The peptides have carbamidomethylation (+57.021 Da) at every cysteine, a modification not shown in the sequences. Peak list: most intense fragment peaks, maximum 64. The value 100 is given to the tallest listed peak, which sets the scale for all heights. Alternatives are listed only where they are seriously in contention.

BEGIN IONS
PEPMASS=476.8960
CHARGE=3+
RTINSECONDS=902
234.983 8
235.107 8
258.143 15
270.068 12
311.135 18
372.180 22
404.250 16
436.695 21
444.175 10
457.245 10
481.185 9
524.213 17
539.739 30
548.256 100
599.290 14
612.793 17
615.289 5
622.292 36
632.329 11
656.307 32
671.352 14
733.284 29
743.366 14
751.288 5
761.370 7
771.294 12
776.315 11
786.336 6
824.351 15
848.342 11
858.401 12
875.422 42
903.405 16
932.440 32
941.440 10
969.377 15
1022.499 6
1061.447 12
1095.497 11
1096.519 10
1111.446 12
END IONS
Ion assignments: 404.250 = y3 +KEK | 632.329 = y5 +NN | 761.370 = y6 +E | 875.422 = y7 +N | 932.440 = y8 +G | 1095.497 = y9 +Y | 548.256 = y9 2+ | 258.143 = y2-H2O | 743.366 = y6-H2O | 858.401 = y7-NH3 | 539.739 = y9-NH3 2+ | 612.793 = y10-H2O 2+ | 656.307 = y11-H2O 2+ | 235.107 = int. SF | 311.135 = int. FY
Sequence: VSFYGNENNKEK
How sure: confident, 99%
Mods: none | Formula: C62H93N17O22 | Error: -1.4 ppm | Backbone bonds with an ion: 6 of 11 | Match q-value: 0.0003 | Organism: Flavobacterium johnsoniae | Residues whose order the peaks leave open: V1-F3, K10-K12

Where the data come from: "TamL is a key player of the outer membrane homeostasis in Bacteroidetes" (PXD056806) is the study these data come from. Sample source (organism): Flavobacterium johnsoniae. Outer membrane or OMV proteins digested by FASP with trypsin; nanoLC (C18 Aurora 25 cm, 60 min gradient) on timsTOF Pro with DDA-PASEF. The sample: medium: CYE medium. Digestion was done with trypsin. Run on timsTOF Pro.